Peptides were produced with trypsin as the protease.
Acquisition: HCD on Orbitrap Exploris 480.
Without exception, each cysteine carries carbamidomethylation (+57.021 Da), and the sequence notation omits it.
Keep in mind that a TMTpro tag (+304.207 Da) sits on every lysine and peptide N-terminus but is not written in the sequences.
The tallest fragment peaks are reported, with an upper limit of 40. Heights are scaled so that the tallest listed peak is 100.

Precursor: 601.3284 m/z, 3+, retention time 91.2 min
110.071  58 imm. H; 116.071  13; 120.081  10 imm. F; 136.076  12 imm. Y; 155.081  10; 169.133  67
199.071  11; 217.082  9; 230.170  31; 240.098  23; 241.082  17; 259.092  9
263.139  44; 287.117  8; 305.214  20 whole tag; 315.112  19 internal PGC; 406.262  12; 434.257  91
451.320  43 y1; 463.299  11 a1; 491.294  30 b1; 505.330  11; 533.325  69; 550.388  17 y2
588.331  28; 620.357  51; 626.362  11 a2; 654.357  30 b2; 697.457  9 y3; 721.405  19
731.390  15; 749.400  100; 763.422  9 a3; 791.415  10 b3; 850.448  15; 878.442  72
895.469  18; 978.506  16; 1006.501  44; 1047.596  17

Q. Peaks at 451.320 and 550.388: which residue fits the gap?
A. Delta = 99.068; match: valine (V) (residue mass 99.068).

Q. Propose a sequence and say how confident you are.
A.
1. WYHPGCFVK (high)